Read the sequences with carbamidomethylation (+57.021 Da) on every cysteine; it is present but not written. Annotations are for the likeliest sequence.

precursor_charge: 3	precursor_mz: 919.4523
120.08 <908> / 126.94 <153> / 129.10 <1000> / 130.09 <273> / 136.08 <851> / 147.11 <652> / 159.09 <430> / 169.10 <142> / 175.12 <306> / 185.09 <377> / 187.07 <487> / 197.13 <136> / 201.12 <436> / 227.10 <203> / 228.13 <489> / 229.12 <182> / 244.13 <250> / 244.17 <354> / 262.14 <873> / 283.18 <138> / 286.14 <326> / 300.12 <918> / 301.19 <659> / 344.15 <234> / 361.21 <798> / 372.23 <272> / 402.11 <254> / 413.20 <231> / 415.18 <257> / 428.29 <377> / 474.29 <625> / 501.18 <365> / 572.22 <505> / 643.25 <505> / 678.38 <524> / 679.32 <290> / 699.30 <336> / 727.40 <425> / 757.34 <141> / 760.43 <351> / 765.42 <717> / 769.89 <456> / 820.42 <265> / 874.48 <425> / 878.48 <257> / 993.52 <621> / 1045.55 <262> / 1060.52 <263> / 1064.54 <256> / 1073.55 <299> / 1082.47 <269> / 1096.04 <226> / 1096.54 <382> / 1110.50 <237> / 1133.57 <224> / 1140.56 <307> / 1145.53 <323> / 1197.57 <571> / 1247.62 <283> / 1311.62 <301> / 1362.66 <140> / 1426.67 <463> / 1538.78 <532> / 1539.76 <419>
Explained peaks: 147.11 y1, 244.17 y2, 727.40 y7, 874.48 y8, 1538.78 y13, 769.89 y13^2+, 820.42 y14^2+, 1060.52 y18^2+, 1096.04 y19^2+, 201.12 b2, 129.10 y1-18, 130.09 y1-17, 120.08 immonium F, 136.08 immonium Y, 1096.54 y19^2+ isotope
Best match: ISM[+15.9949]FAAM[+15.9949]GYITPEYFKFPGELSPK (prob. 90%)
Chemical formula: C130H190N26O36S2
Theoretical neutral mass: 2755.3277 Da
Precursor mass error: +2.7 ppm
Intensity explained: 29%
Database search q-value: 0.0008
Precursor neutral mass: 2755.335 Da
Residues the ladder does not order: I1-S2, M3-A5, M7-I10, P12-K16, P18-S22

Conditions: The sample was digested using trypsin. The fragments were produced by HCD.